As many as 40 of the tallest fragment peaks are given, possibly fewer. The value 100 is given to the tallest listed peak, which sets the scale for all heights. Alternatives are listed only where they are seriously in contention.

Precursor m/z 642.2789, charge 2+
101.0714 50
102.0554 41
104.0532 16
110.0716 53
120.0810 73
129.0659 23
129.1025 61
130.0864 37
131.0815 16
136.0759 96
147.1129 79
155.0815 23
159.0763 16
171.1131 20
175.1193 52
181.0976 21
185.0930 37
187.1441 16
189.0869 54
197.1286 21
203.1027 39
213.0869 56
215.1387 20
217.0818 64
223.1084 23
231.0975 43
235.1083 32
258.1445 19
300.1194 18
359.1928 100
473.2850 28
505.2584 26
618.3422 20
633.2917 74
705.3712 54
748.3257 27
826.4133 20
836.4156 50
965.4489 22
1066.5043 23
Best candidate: ETASFDPMEEK
How sure: 0.90
Modifications: none; Elemental formula: C54H82N12O22S; Calculated monoisotopic mass: 1282.5387 Da; Mass error: +3.5 ppm; Bond coverage: 4 of 10; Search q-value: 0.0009; Neutral mass: 1282.543 Da; Stretches of unproven order: E1-T2, A3-D6, M8-E10
Identified fragments:
m/z 102.0554: a1
m/z 104.0532: immonium M
m/z 120.0810: immonium F
m/z 129.1025: y1-18
m/z 130.0864: y1-17
m/z 147.1129: y1
m/z 203.1027: a2
m/z 213.0869: b2-18
m/z 231.0975: b2
m/z 258.1445: y2-18
m/z 633.2917: y5
m/z 748.3257: b7

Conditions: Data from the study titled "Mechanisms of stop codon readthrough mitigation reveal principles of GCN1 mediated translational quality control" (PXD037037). The study covers Caenorhabditis elegans and Homo sapiens. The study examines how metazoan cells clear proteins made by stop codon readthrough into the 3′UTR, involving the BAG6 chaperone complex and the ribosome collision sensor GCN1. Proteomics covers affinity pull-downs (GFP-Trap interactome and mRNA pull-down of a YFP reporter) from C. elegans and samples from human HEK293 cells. For digestion, trypsin was used. Fragmentation by HCD; spectra measured on Q Exactive HF.